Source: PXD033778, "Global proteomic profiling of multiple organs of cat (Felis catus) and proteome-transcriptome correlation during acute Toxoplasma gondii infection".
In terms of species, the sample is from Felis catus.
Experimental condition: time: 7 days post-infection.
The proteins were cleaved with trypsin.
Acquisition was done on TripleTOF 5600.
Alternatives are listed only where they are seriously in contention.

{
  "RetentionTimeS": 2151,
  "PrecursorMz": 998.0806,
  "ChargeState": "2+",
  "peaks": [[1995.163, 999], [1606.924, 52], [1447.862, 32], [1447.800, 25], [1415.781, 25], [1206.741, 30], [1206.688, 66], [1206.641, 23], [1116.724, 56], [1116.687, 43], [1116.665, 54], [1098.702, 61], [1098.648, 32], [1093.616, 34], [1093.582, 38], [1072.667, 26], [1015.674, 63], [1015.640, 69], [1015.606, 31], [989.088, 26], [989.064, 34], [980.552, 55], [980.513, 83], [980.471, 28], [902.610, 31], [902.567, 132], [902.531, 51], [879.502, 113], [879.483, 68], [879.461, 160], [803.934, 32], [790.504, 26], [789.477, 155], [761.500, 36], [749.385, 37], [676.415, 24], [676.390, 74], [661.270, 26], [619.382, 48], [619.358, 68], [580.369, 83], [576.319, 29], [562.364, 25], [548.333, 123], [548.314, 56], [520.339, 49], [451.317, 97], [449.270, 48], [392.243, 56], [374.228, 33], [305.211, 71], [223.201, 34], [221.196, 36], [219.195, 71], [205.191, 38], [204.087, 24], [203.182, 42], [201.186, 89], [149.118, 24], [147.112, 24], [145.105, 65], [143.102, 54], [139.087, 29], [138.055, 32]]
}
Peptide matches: {"[iTRAQ8plex]-SGVAGLLLTPSDEK[iTRAQ8plex]": "99%"}
Mods: an iTRAQ 8-plex tag on the N-terminus and an iTRAQ 8-plex tag on K14
Calculated mass: 1994.1509 Da
Intensity explained: 56%
Bonds covered: 11 of 13
From protein: Plectin (PYGM, A0ABI7VTX6)
Residues: 3082-3095
Taxon: Felis catus
Stretches of unproven order: P10-D12
What each peak is:
cleaved tag: 305.211
b1: 392.243
b2: 449.270
y1: 451.317
a3: 520.339
b3: 548.333
y2: 580.369
b4: 619.382
b5: 676.390
b6: 789.477
y5: 879.483
b7: 902.567
y6: 980.513
parent-H2O^2+: 989.088
b8: 1015.640
y7: 1093.616
b9-H2O: 1098.702
b9: 1116.687
y8: 1206.688
b12: 1415.781
parent: 1995.163